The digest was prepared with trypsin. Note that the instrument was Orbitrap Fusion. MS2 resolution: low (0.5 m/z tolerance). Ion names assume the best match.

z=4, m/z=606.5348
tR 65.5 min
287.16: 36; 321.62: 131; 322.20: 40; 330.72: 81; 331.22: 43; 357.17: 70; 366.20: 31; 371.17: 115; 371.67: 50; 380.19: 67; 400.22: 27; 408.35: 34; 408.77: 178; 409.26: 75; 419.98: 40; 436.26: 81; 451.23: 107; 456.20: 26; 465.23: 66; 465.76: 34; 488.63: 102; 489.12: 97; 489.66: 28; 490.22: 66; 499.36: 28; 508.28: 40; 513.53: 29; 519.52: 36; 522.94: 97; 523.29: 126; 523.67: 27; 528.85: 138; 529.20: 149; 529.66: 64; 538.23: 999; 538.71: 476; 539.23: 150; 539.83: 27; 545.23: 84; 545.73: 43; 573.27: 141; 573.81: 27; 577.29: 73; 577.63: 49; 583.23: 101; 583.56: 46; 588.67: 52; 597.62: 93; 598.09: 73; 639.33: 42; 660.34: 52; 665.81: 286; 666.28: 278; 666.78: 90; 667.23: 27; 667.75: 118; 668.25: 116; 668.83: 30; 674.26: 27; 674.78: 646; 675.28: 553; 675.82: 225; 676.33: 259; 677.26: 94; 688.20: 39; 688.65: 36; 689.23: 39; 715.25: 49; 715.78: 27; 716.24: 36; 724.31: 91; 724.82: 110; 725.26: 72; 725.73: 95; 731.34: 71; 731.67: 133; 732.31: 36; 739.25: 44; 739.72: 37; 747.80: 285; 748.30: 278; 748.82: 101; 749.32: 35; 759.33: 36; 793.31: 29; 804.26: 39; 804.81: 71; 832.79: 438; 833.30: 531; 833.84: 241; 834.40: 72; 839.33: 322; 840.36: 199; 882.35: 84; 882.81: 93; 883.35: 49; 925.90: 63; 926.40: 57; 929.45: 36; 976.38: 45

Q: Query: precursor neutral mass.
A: Subtract 1.00728 from the m/z and multiply the result by 4: 2422.110 Da.

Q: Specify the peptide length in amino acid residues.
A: 18 residues.

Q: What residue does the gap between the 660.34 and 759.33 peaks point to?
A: The residue mass of valine (V) is 99.07, which matches the gap of 98.99.

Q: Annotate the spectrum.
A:
839.33,y6
976.38,y7
538.23,y8++
667.75,y11++
747.80,y12++
833.30,y14++
882.81,y15++
436.26,b1
573.27,b2
660.34,b3
330.72,b3++
759.33,b4
408.77,b5++
929.45,b6
674.78,b10++
724.82,b11++
665.81,b10-H2O++
545.23,a2 or b7++
840.36,y6 M+1

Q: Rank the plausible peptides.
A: (+304.21)-MHSVGIC(+57.02)GSDVHYWEEGR (confidence 99%)

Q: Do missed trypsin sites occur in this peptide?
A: No.